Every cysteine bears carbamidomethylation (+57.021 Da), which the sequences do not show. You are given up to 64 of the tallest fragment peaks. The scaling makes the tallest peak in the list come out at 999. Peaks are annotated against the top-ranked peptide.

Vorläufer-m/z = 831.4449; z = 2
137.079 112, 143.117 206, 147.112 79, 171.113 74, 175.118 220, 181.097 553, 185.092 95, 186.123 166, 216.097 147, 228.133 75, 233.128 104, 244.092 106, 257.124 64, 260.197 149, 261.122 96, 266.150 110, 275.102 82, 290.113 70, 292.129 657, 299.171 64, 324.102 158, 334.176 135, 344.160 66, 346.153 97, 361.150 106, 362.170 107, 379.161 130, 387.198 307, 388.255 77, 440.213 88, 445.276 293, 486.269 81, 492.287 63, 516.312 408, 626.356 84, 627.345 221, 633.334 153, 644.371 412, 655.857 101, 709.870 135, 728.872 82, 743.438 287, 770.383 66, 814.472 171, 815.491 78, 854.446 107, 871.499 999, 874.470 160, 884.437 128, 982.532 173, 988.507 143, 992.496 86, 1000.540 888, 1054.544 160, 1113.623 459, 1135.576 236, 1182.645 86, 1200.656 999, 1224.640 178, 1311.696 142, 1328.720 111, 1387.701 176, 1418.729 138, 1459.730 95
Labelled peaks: y1 (147.112) | y2 (260.197) | y3 (388.255) | y4 (445.276) | y5 (516.312) | y6 (644.371) | y7 (743.438) | y8 (814.472) | y9 (871.499) | y10 (1000.540) | y11 (1113.623) | y12 (1200.656) | y13 (1328.720) | b2 (171.113) | b3 (334.176) | y6-NH3 (627.345) | y10-H2O (982.532) | y12-H2O (1182.645) | y13-NH3 (1311.696) | y13-H2O(2+) (655.857) | a2 (143.117) | internal QS (216.097) | internal VQ (228.133) | internal QAG (257.124) | internal YQ (292.129) | internal AVQ (299.171) | internal YQS-H2O (361.150) | internal YQS (379.161)
Potential peptides:
#1 GIYQSLEGAVQAGQLK (confidence 0.99)
Modified residues: none
Calculated mass: 1660.8784 Da
Intensity explained: 61%
Backbone bonds with an ion: 14 of 15
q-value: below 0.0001
Protein match: Plectin (PLEC, Q15149)
Location: 478-493
Protein's organism: Homo sapiens
Observed mass: 1660.875 Da
Order not shown by the fragments: G1-I2
Apparently also in the isolation window: YCGKPYTYAYGLGLNHFVPDR (3+), giving y1 (175.118) | b2 (324.102) | y3 (387.198) | y4 (486.269) | y5 (633.334) | y7 (884.437) | y9 (1054.544) | y11 (1224.640) | y12 (1387.701)

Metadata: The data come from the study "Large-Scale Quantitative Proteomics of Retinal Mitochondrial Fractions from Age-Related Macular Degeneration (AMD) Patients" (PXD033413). The analysed material came from Homo sapiens. The sample: material: retinal pigment epithelium, organelle-enriched fraction; clinical group: early AMD (Minnesota Grading System stage 2). Digested with trypsin. Run on Orbitrap Fusion Lumos.